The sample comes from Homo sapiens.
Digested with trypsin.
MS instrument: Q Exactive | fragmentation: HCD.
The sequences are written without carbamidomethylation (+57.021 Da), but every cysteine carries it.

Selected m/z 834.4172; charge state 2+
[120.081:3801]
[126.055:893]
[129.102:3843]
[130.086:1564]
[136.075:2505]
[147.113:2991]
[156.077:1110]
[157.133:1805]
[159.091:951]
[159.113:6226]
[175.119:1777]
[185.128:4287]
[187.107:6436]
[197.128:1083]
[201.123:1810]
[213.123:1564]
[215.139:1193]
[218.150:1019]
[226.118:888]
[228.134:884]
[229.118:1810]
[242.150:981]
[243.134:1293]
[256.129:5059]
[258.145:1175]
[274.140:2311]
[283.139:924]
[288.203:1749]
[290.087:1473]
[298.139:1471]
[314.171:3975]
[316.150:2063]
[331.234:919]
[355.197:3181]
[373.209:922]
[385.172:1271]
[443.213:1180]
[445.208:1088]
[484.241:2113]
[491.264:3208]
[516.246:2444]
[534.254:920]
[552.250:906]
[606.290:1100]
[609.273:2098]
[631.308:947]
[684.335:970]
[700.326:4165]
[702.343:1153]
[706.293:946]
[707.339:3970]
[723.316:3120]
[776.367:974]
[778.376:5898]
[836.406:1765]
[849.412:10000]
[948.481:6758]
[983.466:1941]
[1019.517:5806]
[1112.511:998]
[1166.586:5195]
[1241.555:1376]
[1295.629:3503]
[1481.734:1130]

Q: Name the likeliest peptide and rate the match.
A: SVSVEFAVAATDCIAK - 99%

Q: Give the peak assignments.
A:
  849.412 y8+
  948.481 y9+
  187.107 b2+
  159.113 a2+
  778.376 y7+
  1019.517 y10+
  1166.586 y11+
  256.129 b3-H2O+
  185.128 int IA
  707.339 y6+
  129.102 y1-H2O+
  120.081 Imm-F
  1295.629 y12+
  491.264 y4+
  355.197 b4-H2O+
  147.113 y1+
  274.140 b3+
  484.241 b5-H2O+
  316.150 int SVE
  201.123 y2-NH3+
  229.118 int VE
  157.133 int IA-CO
  130.086 y1-NH3+
  298.139 int SVE-H2O
  702.343 b7-H2O+
  1481.734 y14+
  606.290 y5+
  218.150 y2+
  242.150 int AVA
  631.308 b6-H2O+
  373.209 b4+
  331.234 y3+

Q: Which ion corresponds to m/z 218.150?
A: The signal at m/z 218.150 corresponds to y2+, namely the last 2 residues (AK), charge 1+.